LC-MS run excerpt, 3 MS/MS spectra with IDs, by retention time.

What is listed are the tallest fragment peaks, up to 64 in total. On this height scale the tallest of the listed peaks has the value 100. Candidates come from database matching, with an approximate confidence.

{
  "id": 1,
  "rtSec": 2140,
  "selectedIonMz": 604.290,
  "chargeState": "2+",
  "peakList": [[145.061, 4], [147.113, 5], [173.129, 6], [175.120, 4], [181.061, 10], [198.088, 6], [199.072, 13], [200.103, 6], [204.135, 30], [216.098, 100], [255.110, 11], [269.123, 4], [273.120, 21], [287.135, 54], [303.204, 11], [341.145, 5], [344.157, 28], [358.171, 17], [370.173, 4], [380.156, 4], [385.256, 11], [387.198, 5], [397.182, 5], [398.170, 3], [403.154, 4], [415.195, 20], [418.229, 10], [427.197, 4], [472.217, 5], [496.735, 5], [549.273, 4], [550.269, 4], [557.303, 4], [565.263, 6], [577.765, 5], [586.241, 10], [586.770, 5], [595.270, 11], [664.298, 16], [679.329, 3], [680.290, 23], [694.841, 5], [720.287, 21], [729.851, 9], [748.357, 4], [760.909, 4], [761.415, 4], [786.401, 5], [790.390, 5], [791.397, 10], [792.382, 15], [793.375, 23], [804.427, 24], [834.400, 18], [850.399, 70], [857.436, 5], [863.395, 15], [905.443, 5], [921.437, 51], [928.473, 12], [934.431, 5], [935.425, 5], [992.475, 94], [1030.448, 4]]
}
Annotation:
147.11: y1
204.14: y2
303.20: y3
418.23: y4
565.26: y5
680.29: y6
793.38: y7
850.40: y8
921.44: y9
992.48: y10
496.74: y10++
216.10: b2
287.14: b3
358.17: b4
415.20: b5
786.40: y8-CH4SO
857.44: y9-CH4SO
928.47: y10-CH4SO
198.09: b2-H2O
199.07: b2-NH3
269.12: b3-H2O
341.15: b4-NH3
397.18: b5-H2O
398.17: b5-NH3
387.20: a5
200.10: internal QA
Peptide call: SQAAGLDM(+15.99)DVGK (very likely, 90%)

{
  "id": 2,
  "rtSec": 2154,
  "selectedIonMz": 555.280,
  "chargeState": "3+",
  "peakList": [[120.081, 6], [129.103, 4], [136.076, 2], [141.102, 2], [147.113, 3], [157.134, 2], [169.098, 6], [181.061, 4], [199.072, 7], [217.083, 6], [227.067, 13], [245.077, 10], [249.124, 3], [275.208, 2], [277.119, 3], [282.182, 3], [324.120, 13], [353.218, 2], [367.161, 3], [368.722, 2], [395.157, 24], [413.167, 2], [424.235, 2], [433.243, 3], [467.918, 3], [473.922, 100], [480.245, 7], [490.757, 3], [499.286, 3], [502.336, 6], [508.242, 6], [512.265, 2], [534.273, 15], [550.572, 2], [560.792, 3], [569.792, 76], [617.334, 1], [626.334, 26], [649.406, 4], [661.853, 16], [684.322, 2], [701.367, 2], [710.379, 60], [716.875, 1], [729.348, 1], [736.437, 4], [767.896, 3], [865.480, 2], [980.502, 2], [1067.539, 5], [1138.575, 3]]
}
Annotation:
147.11: y1
275.21: y2
502.34: y5
649.41: y6
736.44: y7
368.72: y7++
865.48: y8
433.24: y8++
980.50: y9
490.76: y9++
1067.54: y10
534.27: y10++
1138.58: y11
569.79: y11++
626.33: y12++
661.85: y13++
710.38: y14++
473.92: y14+++
767.90: y15++
512.27: y15+++
245.08: b2
413.17: b4
684.32: b7
129.10: y1-H2O
424.24: y8-H2O++
560.79: y11-H2O++
617.33: y12-H2O++
701.37: y14-H2O++
227.07: b2-H2O
324.12: b3-H2O
395.16: b4-H2O
508.24: b5-H2O
217.08: a2
141.10: internal PA-CO
169.10: internal PA
282.18: internal PAI
353.22: internal PAIA
120.08: immonium F
Peptide call: EDPAIASDESFGAVKK (near certain, 99%)

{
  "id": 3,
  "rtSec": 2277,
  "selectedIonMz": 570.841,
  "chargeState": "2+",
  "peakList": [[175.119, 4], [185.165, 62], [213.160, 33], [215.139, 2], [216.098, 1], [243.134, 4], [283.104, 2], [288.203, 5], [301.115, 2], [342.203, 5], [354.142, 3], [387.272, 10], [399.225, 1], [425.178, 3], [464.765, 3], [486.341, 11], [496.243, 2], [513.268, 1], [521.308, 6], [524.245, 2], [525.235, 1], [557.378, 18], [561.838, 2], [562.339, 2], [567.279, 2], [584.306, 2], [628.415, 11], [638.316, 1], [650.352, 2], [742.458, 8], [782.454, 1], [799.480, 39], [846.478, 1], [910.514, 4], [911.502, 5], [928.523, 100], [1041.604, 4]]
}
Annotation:
175.12: y1
288.20: y2
387.27: y3
486.34: y4
557.38: y5
628.42: y6
742.46: y7
799.48: y8
928.52: y9
464.77: y9++
1041.60: y10
521.31: y10++
213.16: b2
342.20: b3
399.23: b4
513.27: b5
584.31: b6
782.45: y8-NH3
910.51: y9-H2O
911.50: y9-NH3
496.24: b5-NH3
567.28: b6-NH3
638.32: b7-NH3
185.17: a2
561.84: precursor-H2O++
215.14: internal IE-CO
243.13: internal IE
283.10: internal EGN-H2O
301.12: internal EGN
562.34: precursor-H2O++ 13C
Peptide call: VIEGNAAVVLR (near certain, 99%)

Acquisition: Organism(s): Homo sapiens. Fragmentation mode: HCD.